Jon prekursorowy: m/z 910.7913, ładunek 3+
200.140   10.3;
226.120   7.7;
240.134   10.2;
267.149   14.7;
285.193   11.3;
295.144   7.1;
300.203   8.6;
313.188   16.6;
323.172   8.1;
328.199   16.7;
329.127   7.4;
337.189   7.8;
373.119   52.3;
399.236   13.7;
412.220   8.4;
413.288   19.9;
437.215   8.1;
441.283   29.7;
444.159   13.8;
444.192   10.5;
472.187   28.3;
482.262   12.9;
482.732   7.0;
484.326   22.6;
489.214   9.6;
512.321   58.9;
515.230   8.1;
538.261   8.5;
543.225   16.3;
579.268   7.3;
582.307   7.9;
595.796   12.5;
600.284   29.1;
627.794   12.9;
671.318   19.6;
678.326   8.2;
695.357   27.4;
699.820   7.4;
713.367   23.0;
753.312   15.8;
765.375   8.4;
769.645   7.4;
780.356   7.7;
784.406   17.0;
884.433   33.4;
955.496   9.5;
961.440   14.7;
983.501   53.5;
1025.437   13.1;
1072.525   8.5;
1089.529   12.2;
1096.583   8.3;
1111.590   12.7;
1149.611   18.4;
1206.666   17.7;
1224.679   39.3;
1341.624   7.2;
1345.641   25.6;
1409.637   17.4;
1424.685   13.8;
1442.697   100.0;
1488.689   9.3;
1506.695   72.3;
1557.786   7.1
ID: KAGAIAPC(+57.02)DVKLPPQNTGM(+15.99)GPEKTSF, probability 0.90
Mods: carbamidomethylation on C8 and oxidation on M19
Chemical formula: C118H192N32O38S2
Calculated mass: 2729.3517 Da
Error: +0.1 ppm
Share of listed intensity explained: 67%
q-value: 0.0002
From protein: Large ribosomal subunit protein uL10 (rplp-0, Q93572)
Protein positions: 112-137
Protein's organism: Caenorhabditis elegans
Residues whose order the peaks leave open: K1-A2, G3-A4, P7-D9, P14-M19, G20-E22, K23-F26
What each peak is:
200.140	b_2
240.134	b_3-NH3
300.203	a_4
313.188	int(AGAI)
323.172	int(PPQ)
328.199	b_4
329.127	int(APC(+57.02))
373.119	int(PC(+57.02)D)
412.220	int(GPEK)
413.288	a_5
437.215	int(PPQN)
441.283	b_5
444.159	int(APC(+57.02)D)
472.187	int(PC(+57.02)DV)
482.262	y_4
484.326	a_6
512.321	b_6
538.261	int(PPQNT)
600.284	int(PC(+57.02)DVK)
713.367	int(PC(+57.02)DVKL)
765.375	y_7
884.433	b_9
983.501	b_10
1111.590	b_11
1206.666	b_12-H2O
1224.679	b_12
1345.641	y_13-CH4SO
1409.637	y_13
1442.697	y_14-CH4SO
1488.689	y_14-H2O
1506.695	y_14

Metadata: Sample from Caenorhabditis elegans. Sample details: strain: syp-4::ha(ie29); gfp::cosa-1(meIs8); genotype: HA-tagged SYP-4, GFP-tagged COSA-1; material: meiotic nuclei from germline; time: young adult (48 hours after L1); medium: peptone-enriched nematode growth medium with E. coli OP50; treatment: bait: anti-HA antibody (SYP-4::HA); extract: anti-HA immunoprecipitation, in-gel digestion. Proteolysis: chymotrypsin.